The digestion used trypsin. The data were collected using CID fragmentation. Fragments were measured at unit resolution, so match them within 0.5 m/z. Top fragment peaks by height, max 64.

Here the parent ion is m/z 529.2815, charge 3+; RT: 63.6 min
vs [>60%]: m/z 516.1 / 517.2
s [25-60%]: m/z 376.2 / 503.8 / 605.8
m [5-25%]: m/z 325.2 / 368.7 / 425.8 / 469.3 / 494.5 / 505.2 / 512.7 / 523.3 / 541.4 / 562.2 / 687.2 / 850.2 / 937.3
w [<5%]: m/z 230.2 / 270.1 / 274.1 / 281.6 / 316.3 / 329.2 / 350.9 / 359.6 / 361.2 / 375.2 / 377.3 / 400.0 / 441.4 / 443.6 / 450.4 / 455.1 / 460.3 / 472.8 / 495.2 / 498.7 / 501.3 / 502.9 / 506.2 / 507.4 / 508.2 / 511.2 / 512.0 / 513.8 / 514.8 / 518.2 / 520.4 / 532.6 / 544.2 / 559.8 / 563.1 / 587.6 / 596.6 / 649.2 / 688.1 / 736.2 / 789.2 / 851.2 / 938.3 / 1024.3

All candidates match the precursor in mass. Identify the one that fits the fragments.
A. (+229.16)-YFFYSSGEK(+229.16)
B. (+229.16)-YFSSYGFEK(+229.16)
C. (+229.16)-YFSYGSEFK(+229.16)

(+229.16)-YFFYSSGEK(+229.16) (A).

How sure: 0.99
Explained peaks:
* 503.8 = b6-H2O++
* 605.8 = b8++
* 376.2 = y1+
* 523.3 = p-H2O+++
* 505.2 = y2+
* 562.2 = y3+
* 469.3 = b5++
* 850.2 = b4+
* 368.7 = y5++
* 325.2 = y4++
* 687.2 = b3+
* 425.8 = b4++
* 512.7 = b6++
* 541.4 = b7++
* 937.3 = b5+
* 377.3 = y1+ 13C
* 649.2 = y4+
* 506.2 = y2+ 13C
* 851.2 = b4+ 13C
* 563.1 = y3+ 13C
* 1024.3 = b6+
* 736.2 = y5+
* 688.1 = b3+ 13C
* 938.3 = b5+ 13C